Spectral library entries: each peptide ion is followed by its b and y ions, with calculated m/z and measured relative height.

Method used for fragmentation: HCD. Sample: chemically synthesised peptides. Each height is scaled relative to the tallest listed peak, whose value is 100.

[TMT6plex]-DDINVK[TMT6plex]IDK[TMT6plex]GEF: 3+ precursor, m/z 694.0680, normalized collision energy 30
345.197	13	b1
460.224	30	b2
572.342	24	b6^2+
628.884	11	b7^2+
647.892	9	y7^2+
686.398	100	b8^2+
697.426	9	y8^2+
709.408	48	y4
786.419	7	b5
810.990	31	y10^2+
824.435	9	y5
868.503	12	y11^2+
937.519	7	y6

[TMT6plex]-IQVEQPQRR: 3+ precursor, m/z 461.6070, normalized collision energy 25
175.119	32	y1
278.669	12	y4^2+
342.699	100	y5^2+
343.254	8	b1
456.754	2	y7^2+
459.279	3	y3
471.313	33	b2
520.783	10	y8^2+
556.331	15	y4
570.381	28	b3
604.851	25	b8^2+
684.390	5	y5
699.424	74	b4
827.482	15	b5

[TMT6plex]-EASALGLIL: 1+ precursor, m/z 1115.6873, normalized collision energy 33
245.186	2	y2
359.213	26	b1
430.250	25	b2
517.282	41	b3
588.319	85	b4
701.403	68	b5
758.425	100	b6
871.509	96	b7
984.593	43	b8

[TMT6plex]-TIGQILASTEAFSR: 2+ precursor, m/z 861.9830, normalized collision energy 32
175.119	35	y1
262.151	9	y2
331.218	100	b1
409.219	8	y3
444.302	70	b2
480.257	64	y4
501.323	30	b3
609.299	7	y5
629.382	74	b4
710.347	11	y6
742.466	69	b5
797.379	29	y7
855.550	50	b6
868.416	44	y8
926.587	41	b7
981.500	64	y9
1013.619	17	b8
1094.584	34	y10
1114.667	6	b9
1222.643	17	y11
1243.710	27	b10
1279.664	83	y12
1314.747	15	b11
1392.748	51	y13
1461.815	7	b12
1548.847	13	b13

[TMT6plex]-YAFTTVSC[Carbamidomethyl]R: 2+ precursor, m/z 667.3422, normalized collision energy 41
175.119	100	y1
335.150	21	y2
393.234	82	b1
422.182	18	y3
464.271	83	b2
521.250	14	y4
611.339	69	b3
712.387	94	b4
723.345	18	y6
813.434	39	b5
870.414	25	y7
912.503	16	b6
941.451	39	y8
1159.566	17	b8

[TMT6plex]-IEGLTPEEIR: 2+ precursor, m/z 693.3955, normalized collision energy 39
175.119	56	y1
288.203	100	y2
343.254	36	b1
417.246	21	y3
472.297	34	b2
529.318	24	b3
546.288	1	y4
642.402	41	b4
743.450	60	b5
857.473	4	y7
914.494	31	y8
969.545	16	b7
1043.537	28	y9
1098.588	23	b8
1211.672	7	b9

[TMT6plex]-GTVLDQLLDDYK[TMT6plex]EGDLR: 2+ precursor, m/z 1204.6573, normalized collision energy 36
175.119	18	y1
287.192	6	b1
288.203	100	y2
388.239	20	b2
460.251	14	y4
487.308	29	b3
600.392	18	b4
715.419	77	b5
843.477	20	b6
847.452	12	y12^2+
946.552	6	y6
956.561	12	b7
1061.059	10	b15^2+
1061.565	9	y16^2+
1069.646	6	b8
1109.615	54	y7
1184.672	29	b9
1224.642	37	y8
1299.699	29	b10
1339.669	7	y9
1452.753	8	y10
1565.837	5	y11

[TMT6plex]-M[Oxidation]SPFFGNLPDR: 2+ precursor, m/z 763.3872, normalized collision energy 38
175.119	100	y1
377.206	16	b1
387.199	27	y3
464.238	11	b2
500.283	11	y4
671.347	14	y6
708.359	9	b4
818.416	12	y7
855.427	4	b5
912.449	5	b6
965.484	7	y8
1026.492	4	b7
1062.537	72	y9
1139.576	4	b8
1149.569	35	y10